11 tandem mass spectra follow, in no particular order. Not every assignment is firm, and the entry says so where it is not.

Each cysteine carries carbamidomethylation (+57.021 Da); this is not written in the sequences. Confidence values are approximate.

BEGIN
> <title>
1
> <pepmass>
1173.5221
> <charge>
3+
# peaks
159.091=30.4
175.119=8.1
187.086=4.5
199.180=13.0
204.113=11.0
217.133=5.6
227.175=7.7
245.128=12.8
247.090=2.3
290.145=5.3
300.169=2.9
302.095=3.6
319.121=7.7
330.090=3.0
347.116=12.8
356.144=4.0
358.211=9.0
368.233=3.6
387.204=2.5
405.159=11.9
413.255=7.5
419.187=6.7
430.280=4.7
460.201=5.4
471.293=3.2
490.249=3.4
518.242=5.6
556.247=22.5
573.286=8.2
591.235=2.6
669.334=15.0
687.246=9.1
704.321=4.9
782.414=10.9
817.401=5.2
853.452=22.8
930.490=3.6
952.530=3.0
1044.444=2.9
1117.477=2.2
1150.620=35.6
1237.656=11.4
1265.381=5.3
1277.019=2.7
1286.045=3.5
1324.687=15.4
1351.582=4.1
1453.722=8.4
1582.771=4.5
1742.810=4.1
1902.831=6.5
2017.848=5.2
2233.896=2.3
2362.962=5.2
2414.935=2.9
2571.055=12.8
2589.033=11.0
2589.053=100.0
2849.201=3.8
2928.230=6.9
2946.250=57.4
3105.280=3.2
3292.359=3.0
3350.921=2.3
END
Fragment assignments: y1 at 175.12, y2 at 290.15, y3 at 419.19, y4 at 556.25, y5 at 669.33, y6 at 782.41, y7 at 853.45, y8 at 952.53, y10 at 1150.62, y11 at 1237.66, y12 at 1324.69, y13 at 1453.72, y14 at 1582.77, y15 at 1742.81, y16 at 1902.83, y17 at 2017.85, y19 at 2233.90, y19++ at 1117.48, y20 at 2362.96, y22 at 2589.05, y23++ at 1351.58, y24 at 2849.20, y25 at 2946.25, y27 at 3292.36, b2 at 227.18, b3 at 413.26, b4 at 573.29, b6 at 817.40, b7 at 930.49, y22-H2O at 2571.06, y22-H2O++ at 1286.05, y25-H2O at 2928.23, a2 at 199.18, internal PF-CO at 217.13, internal PF at 245.13, internal IW at 300.17, internal WC-CO at 319.12, internal WC at 347.12, internal PEE at 356.14, internal PFI at 358.21, internal CPF at 405.16, internal IWC at 460.20, internal CPFI at 518.24, internal WCPF at 591.24, internal PEESED at 687.25, imm W at 159.09
Ranked matches:
1) IIWCPFIPEESEDCCEESSPTVALLHEDR	99%

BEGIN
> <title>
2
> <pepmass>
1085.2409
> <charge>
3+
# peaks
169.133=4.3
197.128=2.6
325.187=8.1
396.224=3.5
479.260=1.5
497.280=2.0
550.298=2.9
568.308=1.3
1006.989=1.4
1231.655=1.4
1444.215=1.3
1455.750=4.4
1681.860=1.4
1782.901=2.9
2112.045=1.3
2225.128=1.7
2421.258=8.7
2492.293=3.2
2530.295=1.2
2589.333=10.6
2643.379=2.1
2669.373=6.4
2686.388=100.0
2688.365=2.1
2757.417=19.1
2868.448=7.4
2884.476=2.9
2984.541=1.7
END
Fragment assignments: y14 at 1455.75, y16 at 1681.86, y17 at 1782.90, y19++ at 1006.99, y20 at 2112.05, y21 at 2225.13, y23 at 2421.26, y24 at 2492.29, y25 at 2589.33, y26 at 2686.39, y29 at 2984.54, b6 at 568.31, b27 at 2757.42, y26-NH3 at 2669.37, y28-NH3 at 2868.45, b5-H2O at 479.26, b6-H2O at 550.30, internal PV-CO at 169.13, internal PV at 197.13, internal PVQ at 325.19, internal APVQ at 396.22
Ranked matches:
1) TAPVQAPPAPVLVTETPEPAMPSGVYRPPGAR	90%

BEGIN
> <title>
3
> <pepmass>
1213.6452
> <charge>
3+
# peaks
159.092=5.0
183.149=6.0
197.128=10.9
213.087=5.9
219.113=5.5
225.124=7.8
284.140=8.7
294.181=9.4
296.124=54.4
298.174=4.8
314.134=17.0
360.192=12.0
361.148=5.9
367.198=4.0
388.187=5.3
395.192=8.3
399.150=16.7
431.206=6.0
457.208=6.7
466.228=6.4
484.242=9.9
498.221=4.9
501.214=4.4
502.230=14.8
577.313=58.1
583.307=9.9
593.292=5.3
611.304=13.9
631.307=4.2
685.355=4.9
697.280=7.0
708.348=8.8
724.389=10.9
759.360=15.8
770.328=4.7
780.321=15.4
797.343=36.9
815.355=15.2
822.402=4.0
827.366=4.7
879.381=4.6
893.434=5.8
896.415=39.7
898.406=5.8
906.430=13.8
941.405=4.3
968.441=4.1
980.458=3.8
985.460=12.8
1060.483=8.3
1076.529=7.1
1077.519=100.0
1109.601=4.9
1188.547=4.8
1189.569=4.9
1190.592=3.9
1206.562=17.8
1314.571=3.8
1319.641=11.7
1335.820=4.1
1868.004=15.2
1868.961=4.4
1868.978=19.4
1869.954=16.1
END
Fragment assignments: y7 at 759.36, y8 at 906.43, y10 at 1076.53, b18 at 1868.98
Ranked matches:
1) FTVSSSQLVVPEGDVLIPLSLMHIAVFPNAQSDK	60%

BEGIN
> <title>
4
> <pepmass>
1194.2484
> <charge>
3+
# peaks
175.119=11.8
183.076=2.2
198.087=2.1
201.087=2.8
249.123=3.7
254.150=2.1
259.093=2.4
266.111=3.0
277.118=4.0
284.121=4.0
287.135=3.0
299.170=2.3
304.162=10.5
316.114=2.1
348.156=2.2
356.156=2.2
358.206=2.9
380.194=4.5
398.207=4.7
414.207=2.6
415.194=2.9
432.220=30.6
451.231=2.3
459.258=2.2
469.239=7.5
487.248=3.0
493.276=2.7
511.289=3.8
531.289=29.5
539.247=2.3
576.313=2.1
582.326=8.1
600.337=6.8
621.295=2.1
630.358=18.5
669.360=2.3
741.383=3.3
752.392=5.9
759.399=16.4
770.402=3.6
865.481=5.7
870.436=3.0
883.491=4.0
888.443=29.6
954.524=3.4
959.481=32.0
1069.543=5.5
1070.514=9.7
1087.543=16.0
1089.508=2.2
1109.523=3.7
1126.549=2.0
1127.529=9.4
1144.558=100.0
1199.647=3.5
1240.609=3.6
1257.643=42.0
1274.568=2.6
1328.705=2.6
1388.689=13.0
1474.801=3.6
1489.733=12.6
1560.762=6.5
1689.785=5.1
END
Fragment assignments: y1 at 175.12, y2 at 304.16, y3 at 432.22, y4 at 531.29, y5 at 630.36, y6 at 759.40, y7 at 888.44, y8 at 959.48, y9 at 1087.54, y10 at 1144.56, y11 at 1257.64, y12 at 1388.69, y13 at 1489.73, y14 at 1560.76, b4 at 287.14, b6 at 487.25, b7 at 600.34, b14 at 1328.71, y3-H2O at 414.21, y3-NH3 at 415.19, y6-H2O at 741.38, y7-H2O at 870.44, y9-NH3 at 1070.51, y10-H2O at 1126.55, y10-NH3 at 1127.53, y11-NH3 at 1240.61, y19-H2O++ at 1089.51, b3-H2O at 198.09, b5-H2O at 356.16, b6-H2O at 469.24, b7-H2O at 582.33, b8-H2O at 669.36, b9-H2O at 770.40, b10-H2O at 883.49, b11-H2O at 954.52, b12-NH3 at 1069.54, a6 at 459.26, internal EA-H2O at 183.08, internal EA at 201.09, internal TF at 249.12, internal EE at 259.09, internal FE at 277.12, internal LAN at 299.17, internal EGE at 316.11, internal FEA at 348.16
Ranked matches:
1) ASGASILSTLANLEGEETFEATMLGQAEEVVQER	99%

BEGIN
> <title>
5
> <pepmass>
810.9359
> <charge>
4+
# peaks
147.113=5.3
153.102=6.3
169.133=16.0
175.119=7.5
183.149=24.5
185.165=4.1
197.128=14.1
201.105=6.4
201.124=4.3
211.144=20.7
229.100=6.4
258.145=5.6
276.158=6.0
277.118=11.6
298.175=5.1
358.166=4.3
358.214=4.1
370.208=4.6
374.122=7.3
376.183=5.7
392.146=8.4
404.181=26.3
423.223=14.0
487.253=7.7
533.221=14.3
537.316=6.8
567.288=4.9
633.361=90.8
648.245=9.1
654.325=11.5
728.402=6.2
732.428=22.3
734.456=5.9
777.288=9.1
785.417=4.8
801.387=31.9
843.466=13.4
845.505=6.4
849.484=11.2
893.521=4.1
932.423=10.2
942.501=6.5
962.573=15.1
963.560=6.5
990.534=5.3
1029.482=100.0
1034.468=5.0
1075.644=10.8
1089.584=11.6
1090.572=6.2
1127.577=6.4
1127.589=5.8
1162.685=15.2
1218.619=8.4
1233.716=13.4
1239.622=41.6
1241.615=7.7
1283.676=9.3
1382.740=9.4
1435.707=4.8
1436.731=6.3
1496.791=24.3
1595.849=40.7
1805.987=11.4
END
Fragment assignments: y1 at 175.12, y5 at 567.29, y6 at 654.33, y7 at 801.39, y8 at 932.42, y9 at 1029.48, y11 at 1239.62, b6 at 728.40, b8 at 942.50, b10 at 1127.59, b12 at 1283.68, b13 at 1382.74, b14 at 1496.79, b15 at 1595.85, b17 at 1805.99, internal VGVN at 370.21
Ranked matches:
1) KYSHLVDVGQVGVNVPIPVPLPMFSFTGSR	99%

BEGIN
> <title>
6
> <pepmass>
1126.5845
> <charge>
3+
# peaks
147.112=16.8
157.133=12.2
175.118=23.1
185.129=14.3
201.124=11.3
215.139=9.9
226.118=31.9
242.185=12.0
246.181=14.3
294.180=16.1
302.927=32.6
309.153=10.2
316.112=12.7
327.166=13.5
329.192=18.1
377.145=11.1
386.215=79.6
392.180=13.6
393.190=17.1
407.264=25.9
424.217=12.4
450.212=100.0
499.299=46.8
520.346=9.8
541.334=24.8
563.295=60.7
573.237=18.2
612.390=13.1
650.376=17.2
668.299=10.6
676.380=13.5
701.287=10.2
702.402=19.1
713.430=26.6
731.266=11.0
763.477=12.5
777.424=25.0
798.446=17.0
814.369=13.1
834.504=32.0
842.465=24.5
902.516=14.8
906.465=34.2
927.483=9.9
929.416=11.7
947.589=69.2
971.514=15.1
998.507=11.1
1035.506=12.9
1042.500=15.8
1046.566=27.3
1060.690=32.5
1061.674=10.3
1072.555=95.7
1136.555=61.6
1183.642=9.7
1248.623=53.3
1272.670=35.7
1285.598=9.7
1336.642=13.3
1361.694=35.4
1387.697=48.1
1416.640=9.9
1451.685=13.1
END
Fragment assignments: y1 at 175.12, y3 at 393.19, y4 at 450.21, y5 at 563.30, y6 at 676.38, y7 at 777.42, y8 at 906.47, y9 at 1035.51, y10 at 1136.56, y13 at 1451.69, b2 at 185.13, b5 at 541.33, b8 at 834.50, b9 at 947.59, y3-CH4SO at 329.19, y4-CH4SO at 386.22, y5-CH4SO at 499.30, y7-CH4SO at 713.43, y8-CH4SO at 842.47, y9-CH4SO at 971.51, y10-CH4SO at 1072.56, y12-CH4SO at 1272.67, y13-CH4SO at 1387.70, y25-H2O++ at 1361.69, a2 at 157.13, internal PPV at 294.18, internal DEA at 316.11, internal LYD at 392.18, internal PPVI at 407.26, internal PPVIL at 520.35
Ranked matches:
1) AILKDPPVILYDEATSSLDSITEETILGAM(+15.99)R	99%

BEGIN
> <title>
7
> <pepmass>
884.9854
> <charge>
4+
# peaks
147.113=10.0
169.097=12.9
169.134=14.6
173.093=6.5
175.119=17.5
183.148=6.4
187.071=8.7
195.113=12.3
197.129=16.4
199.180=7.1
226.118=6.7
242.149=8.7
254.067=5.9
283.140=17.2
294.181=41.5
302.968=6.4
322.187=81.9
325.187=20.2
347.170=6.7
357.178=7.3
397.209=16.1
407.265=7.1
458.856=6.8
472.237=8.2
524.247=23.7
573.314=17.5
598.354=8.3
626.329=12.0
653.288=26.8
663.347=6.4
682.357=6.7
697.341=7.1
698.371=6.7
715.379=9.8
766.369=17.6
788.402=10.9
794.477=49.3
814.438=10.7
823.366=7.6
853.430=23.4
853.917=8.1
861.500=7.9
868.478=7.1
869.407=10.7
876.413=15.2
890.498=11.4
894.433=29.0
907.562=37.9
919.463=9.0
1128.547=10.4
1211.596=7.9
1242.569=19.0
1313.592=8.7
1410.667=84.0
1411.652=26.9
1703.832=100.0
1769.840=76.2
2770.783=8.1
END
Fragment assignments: y1 at 175.12, y2 at 322.19, y4 at 524.25, y5 at 653.29, y6 at 766.37, y7 at 894.43, y9 at 1128.55, y10 at 1242.57, y11 at 1313.59, y12 at 1410.67, y15 at 1703.83, b7 at 794.48, b8 at 907.56, y7-H2O at 876.41, a2 at 183.15, internal PA at 169.10, internal PV-CO at 169.13, internal AT at 173.09, internal PP at 195.11, internal PV at 197.13, internal QI at 242.15, internal PAN at 283.14, internal PPV at 294.18, internal PVQ at 325.19, internal QFA at 347.17, internal VEQ at 357.18, internal VLPP at 407.27
Ranked matches:
1) IPVKVEQIPVQFATAVLPPVPANSFQLESDFR	90%

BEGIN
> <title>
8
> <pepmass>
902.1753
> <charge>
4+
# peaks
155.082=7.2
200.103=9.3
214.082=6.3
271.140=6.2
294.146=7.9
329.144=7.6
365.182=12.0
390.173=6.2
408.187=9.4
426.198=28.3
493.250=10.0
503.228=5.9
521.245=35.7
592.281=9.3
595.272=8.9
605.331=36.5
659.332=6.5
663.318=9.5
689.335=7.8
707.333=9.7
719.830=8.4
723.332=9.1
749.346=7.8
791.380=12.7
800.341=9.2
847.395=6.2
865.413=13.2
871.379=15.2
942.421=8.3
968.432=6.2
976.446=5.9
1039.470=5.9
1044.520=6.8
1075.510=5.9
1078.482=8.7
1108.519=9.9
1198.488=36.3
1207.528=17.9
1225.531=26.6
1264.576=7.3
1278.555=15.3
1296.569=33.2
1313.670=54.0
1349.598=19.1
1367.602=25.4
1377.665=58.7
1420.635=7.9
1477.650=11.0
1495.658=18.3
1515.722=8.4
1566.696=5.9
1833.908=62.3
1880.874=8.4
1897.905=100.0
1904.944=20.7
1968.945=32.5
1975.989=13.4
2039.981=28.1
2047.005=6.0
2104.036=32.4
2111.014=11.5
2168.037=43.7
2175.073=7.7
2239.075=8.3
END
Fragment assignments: y2 at 294.15, y3 at 365.18, y5 at 595.27, y6 at 723.33, y11 at 1108.52, y14 at 1377.67, y14++ at 689.34, y19 at 1897.91, y20 at 1968.95, y21 at 2039.98, y22 at 2111.01, y23 at 2168.04, y24 at 2239.08, b4 at 329.14, b5 at 426.20, b8 at 707.33, b10 at 865.41, b14 at 1225.53, b15 at 1296.57, b16 at 1367.60, b18 at 1495.66, b19 at 1566.70, y6-CH4SO at 659.33, y14-CH4SO at 1313.67, y15-NH3++ at 749.35, y19-CH4SO at 1833.91, y19-NH3 at 1880.87, y20-CH4SO at 1904.94, y21-CH4SO at 1975.99, y22-CH4SO at 2047.01, y23-CH4SO at 2104.04, y23-H2O++ at 1075.51, y24-CH4SO at 2175.07, b3-H2O at 214.08, b5-H2O at 408.19, b10-H2O at 847.40, b13-H2O at 1078.48, b14-H2O at 1207.53, b15-H2O at 1278.56, b16-H2O at 1349.60, b17-H2O at 1420.64, b18-H2O at 1477.65, internal GP at 155.08, internal AAG at 200.10, internal AAAG at 271.14, internal PASQH at 521.25
Ranked matches:
1) SSGPPPPSGTSGSEAAAGAAAPASQHPATGTGAVQTEAM(+15.99)K	90%

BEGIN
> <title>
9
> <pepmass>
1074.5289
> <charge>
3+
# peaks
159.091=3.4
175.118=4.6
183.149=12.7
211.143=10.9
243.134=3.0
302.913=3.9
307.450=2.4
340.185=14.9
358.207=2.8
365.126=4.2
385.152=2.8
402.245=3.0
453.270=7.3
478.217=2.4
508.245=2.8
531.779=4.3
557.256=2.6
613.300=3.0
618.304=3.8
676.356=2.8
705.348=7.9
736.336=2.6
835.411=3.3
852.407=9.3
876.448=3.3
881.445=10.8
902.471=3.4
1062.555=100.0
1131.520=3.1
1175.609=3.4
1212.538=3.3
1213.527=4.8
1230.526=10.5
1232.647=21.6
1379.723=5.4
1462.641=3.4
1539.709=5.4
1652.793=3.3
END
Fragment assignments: y1 at 175.12, y3 at 402.25, y6 at 705.35, y7 at 852.41, y9 at 1062.56, y9++ at 531.78, y11 at 1232.65, y12 at 1379.72, b12 at 1230.53, b12-H2O at 1212.54, internal PL-CO at 183.15, internal PL at 211.14, internal LE at 243.13, internal PLE at 340.19, internal CFG at 365.13, internal PLEL at 453.27, internal PLELC at 613.30, imm W at 159.09
Ranked matches:
1) QNSGATAEADWVPLELCFGIPLFSSELNR	90%

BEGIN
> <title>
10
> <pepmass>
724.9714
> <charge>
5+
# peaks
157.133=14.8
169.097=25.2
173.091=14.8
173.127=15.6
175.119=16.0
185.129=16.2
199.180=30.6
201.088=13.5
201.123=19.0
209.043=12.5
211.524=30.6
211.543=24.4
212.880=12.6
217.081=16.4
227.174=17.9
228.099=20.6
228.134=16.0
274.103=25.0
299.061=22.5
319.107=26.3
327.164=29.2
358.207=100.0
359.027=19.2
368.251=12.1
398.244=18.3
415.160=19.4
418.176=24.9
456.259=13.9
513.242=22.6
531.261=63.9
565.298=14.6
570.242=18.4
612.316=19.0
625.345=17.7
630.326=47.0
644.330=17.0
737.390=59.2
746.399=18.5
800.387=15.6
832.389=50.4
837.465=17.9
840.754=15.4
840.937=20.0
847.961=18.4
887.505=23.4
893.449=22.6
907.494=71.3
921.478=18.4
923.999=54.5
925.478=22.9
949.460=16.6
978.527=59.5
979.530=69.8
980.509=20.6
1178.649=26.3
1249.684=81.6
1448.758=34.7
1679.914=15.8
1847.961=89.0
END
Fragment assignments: y4 at 358.21, y7 at 737.39, y9 at 907.49, y10 at 978.53, y12 at 1178.65, y13 at 1249.68, y13++ at 625.35, y19 at 1847.96, b3 at 319.11, b4 at 418.18, b5 at 531.26, b6 at 630.33, b8 at 832.39, b5-H2O at 513.24, b6-H2O at 612.32, internal AI-CO at 157.13, internal PA at 169.10, internal AT at 173.09, internal SL-CO at 173.13, internal AI at 185.13, internal IL-CO at 199.18, internal SL at 201.12, internal IL at 227.17, internal VQ at 228.13, internal TGD at 274.10, internal PAMD at 415.16, y10 M+1 at 979.53
Ranked matches:
1) SACVLVSDILGSATGDVQPAMDAIASLAAVELHPGGK	90%

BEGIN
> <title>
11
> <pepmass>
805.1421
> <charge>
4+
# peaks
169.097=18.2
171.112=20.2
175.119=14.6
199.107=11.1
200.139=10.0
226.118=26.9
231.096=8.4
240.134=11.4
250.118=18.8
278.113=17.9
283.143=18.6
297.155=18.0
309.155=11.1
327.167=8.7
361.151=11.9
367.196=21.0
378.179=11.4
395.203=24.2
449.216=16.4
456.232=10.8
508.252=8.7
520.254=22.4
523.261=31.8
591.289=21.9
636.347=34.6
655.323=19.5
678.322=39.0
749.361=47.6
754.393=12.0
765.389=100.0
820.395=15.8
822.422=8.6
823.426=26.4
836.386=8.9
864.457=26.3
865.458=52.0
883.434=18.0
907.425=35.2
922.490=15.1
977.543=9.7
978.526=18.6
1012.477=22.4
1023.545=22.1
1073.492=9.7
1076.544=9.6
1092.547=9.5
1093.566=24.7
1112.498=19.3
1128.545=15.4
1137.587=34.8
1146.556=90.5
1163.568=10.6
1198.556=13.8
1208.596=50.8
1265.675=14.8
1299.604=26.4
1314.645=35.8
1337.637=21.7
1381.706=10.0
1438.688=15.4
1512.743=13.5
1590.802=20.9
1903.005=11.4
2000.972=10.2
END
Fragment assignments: y3 at 378.18, y4 at 449.22, y5 at 520.25, y6 at 591.29, y7 at 678.32, y8 at 749.36, y9 at 820.40, y13 at 1146.56, y15 at 1314.65, y17 at 1512.74, b2 at 278.11, b8 at 836.39, y2-H2O at 200.14, y13-H2O at 1128.55, b3-H2O at 361.15, a2 at 250.12, internal APA at 240.13, internal PQA at 297.16, internal TPQ-H2O at 309.16, internal TPQ at 327.17, internal APTP at 367.20
Ranked matches:
1) NYTLDSAAATTPQAAASAPTPAPAASAASAAACAK	90%

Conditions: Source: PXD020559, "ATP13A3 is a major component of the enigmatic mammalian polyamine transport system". The sample material stems from Cricetulus griseus. The study asks why mutant Chinese hamster ovary cells (CHO-MG) take up less polyamine and resist the polyamine synthesis inhibitor MGBG. Label-free membrane proteomics compared four biological replicates each of wild-type CHO and CHO-MG cells, alongside genome sequencing and knockdown or complementation of ATP13A3. Digestion protease: trypsin. The mass spectrometer was Q Exactive HF. Note that fragments of known charge are reported as if singly charged.